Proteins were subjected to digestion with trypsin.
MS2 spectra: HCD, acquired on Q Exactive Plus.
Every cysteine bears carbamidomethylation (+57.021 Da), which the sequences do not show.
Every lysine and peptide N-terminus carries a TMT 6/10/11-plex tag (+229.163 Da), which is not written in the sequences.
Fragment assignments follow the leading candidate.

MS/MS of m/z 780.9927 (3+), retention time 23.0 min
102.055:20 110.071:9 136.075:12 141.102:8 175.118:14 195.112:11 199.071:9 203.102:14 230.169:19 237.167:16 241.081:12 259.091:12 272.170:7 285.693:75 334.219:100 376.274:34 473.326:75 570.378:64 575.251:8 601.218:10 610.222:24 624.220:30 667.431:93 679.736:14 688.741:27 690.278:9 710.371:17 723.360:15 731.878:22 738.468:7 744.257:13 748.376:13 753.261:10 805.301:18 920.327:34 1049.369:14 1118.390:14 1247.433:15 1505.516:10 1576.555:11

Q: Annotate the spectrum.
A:
immonium E	102.055
internal PP	195.112
tag ion	230.169
y(2)++	237.167
internal EE-H2O	241.081
internal EE	259.091
y(3)++	285.693
y(4)++	334.219
y(1)+	376.274
y(2)+	473.326
y(3)+	570.378
b(3)+	575.251
y(4)+	667.431
b(4)+	690.278
y(5)+	738.468
b(5)+	805.301
b(6)+	920.327
b(7)+	1049.369
b(8)-H3PO4+	1118.390
b(9)-H3PO4+	1247.433
b(11)-H3PO4+	1505.516
b(12)-H3PO4+	1576.555

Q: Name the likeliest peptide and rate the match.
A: DDDDDDES[Phospho]EEEAPPPK
Certainty: 0.99
Competing matches: -

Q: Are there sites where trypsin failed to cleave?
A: Missed sites: 0.